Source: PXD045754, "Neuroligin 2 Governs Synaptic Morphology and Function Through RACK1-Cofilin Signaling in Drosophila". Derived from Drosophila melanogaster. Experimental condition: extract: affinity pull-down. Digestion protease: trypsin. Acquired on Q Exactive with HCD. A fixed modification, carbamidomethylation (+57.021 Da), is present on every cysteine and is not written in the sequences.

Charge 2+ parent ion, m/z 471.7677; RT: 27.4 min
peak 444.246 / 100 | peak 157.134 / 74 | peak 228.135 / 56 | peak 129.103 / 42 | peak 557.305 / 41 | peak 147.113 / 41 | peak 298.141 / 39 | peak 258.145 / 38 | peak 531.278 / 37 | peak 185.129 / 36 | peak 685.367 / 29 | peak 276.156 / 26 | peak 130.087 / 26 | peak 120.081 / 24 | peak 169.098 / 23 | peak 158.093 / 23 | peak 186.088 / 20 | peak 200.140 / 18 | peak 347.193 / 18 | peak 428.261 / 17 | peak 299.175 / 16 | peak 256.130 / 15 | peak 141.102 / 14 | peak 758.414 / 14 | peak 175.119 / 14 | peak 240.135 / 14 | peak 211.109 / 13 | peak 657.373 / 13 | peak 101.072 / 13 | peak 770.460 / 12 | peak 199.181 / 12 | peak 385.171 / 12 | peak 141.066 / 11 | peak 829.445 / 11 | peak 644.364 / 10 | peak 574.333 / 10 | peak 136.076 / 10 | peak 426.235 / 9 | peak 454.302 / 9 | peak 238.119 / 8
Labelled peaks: y1 = 147.113; y2 = 276.156; y3 = 347.193; y4 = 444.246; y5 = 531.278; y6 = 644.364; y7 = 758.414; y8 = 829.445; b2 = 185.129; b3 = 299.175; y1-18 = 129.103; y1-17 = 130.087; y2-18 = 258.145; y4-18 = 426.235; a2 = 157.134; PA-28 internal = 141.102; AN-28 internal = 158.093; PA internal = 169.098; AN internal = 186.088; NL-28 internal = 200.140; NL internal = 228.135; SPA-18 internal = 238.119; SPA internal = 256.130; PAE internal = 298.141; SPAE internal = 385.171
Plausible peptides: {"LANLSPAEK": "99%"}
Elemental formula: C41H71N11O14 | Intensity explained: 75% | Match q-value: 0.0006 | Protein match: Eukaryotic translation initiation factor 3 subunit J (eIF3j, Q7K550) | Residues: 85-93 | Protein's organism: Drosophila melanogaster